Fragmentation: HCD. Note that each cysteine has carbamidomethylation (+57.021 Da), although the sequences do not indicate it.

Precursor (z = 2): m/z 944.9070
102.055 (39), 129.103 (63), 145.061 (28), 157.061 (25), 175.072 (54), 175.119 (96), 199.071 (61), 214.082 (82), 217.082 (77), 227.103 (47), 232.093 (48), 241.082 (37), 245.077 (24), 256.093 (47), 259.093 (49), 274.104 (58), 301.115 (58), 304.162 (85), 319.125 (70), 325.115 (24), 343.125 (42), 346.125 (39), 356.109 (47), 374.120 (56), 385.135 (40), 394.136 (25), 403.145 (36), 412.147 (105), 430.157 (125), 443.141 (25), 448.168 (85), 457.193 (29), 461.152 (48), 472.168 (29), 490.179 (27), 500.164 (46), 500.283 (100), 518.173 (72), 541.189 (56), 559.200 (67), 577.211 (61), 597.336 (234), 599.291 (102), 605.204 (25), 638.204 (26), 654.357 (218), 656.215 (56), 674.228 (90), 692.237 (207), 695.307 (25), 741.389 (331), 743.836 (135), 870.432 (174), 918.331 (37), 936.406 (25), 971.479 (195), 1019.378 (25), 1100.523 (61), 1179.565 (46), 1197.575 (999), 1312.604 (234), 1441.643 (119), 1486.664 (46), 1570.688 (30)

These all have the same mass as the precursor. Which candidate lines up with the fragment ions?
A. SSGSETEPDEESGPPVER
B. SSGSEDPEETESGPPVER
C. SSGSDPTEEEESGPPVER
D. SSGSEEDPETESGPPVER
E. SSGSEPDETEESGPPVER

Chosen: D (SSGSEEDPETESGPPVER). Ion matches (b and y): 14 for A, 17 for B, 12 for C, 22 for D and 15 for E.

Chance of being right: 0.99
Marked peaks: immonium E = 102.055 | int SG = 145.061 | b2-H2O = 157.061 | b2 = 175.072 | y1 = 175.119 | int SE-H2O = 199.071 | b3-H2O = 214.082 | int SE = 217.082 | int PE = 227.103 | b3 = 232.093 | int EE-H2O = 241.082 | int ED = 245.077 | int GSE-H2O = 256.093 | int EE = 259.093 | int GSE = 274.104 | b4-H2O = 301.115 | y2 = 304.162 | b4 = 319.125 | int SEE = 346.125 | int EED-H2O = 356.109 | int EED = 374.120 | int GSEE = 403.145 | b5-H2O = 430.157 | b5 = 448.168 | int PETE = 457.193 | int SEED = 461.152 | y4 = 500.283 | b6-H2O = 559.200 | b6 = 577.211 | y5 = 597.336 | y11++ = 599.291 | y6 = 654.357 | b7-H2O = 674.228 | b7 = 692.237 | y7 = 741.389 | y8 = 870.432 | b9 = 918.331 | y9 = 971.479 | b10 = 1019.378 | y10 = 1100.523 | y11-H2O = 1179.565 | y11 = 1197.575 | y12 = 1312.604 | y13 = 1441.643 | y14 = 1570.688